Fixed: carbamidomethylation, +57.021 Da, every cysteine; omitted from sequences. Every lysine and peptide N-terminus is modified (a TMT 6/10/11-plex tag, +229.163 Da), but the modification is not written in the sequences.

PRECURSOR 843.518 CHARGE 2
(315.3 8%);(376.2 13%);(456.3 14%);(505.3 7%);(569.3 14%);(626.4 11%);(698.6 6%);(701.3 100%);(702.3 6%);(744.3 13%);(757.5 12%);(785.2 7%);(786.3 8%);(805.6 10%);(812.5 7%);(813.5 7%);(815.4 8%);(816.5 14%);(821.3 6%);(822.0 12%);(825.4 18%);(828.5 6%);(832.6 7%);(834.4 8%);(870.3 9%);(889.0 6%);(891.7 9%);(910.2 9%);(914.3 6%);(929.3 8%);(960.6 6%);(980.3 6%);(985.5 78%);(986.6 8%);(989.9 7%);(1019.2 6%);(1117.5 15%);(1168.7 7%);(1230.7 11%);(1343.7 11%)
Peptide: ILLGMLDPVEK - high, 99%
Modified residues: only the fixed ones; Calculated monoisotopic mass: 1685.0203 Da; Cleavages seen: 9 of 10; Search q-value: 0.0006; Protein: Peroxiredoxin-6 (Prdx6, O08709); Cleavage: one end was not made by the enzyme
Matched peaks: {"a1": 315.3, "y1": 376.2, "b2": 456.3, "y2": 505.3, "b3": 569.3, "b4": 626.4, "y4": 701.3, "y4 iso1": 702.3, "b5": 757.5, "y5": 816.5, "precursor-H2O++": 834.4, "b7": 985.5, "b7 iso1": 986.6, "y8": 1117.5, "y9": 1230.7, "y10": 1343.7}

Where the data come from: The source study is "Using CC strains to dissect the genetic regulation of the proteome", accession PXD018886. Sample species: Mus musculus. Conditions of this sample: material: liver; strain: Collaborative Cross inbred strains (mixed); mixed: 10 Collaborative Cross mice of both sexes plus pooled reference channel. Cleaved with trypsin. Acquisition details: instrument Orbitrap Fusion Lumos, fragmentation CID. MS2 resolution: low (0.5 m/z tolerance).